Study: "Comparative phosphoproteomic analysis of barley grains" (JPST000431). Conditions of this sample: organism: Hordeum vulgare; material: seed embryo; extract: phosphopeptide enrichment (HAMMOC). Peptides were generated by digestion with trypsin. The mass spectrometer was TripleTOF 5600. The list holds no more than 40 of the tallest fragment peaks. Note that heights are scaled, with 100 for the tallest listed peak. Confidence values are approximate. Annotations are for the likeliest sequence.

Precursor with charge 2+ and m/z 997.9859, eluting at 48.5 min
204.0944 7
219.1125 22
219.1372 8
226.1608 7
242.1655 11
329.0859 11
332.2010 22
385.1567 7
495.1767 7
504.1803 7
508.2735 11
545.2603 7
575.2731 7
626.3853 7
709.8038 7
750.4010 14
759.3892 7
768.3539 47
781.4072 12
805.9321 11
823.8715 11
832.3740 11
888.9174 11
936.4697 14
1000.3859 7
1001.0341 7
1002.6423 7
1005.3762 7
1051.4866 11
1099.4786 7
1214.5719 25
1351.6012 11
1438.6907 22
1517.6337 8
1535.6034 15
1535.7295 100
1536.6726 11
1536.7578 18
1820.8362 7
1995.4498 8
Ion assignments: 750.40 [y(6)+], 936.47 [y(8)+], 1051.49 [y(9)+], 1214.57 [y(10)+], 1351.60 [y(11)+], 1535.73 [y(13)+], 768.35 [y(13)++], 832.37 [y(14)++], 888.92 [y(15)++], 219.11 [b(2)+], 332.20 [b(3)+], 781.41 [b(7)+], 1820.84 [b(16)+], 823.87 [y(14)-NH3++]
Leading candidate: AFLQPSHYDADEIAYVR
Conf.: 0.99
PTMs: none
Monoisotopic mass: 1993.9534 Da
Intensity explained: 57%
Cleavages seen: 9 of 16
Observed mass: 1993.957 Da
Order not shown by the fragments: A1-F2, P5-S6, A10-D11, E12-V16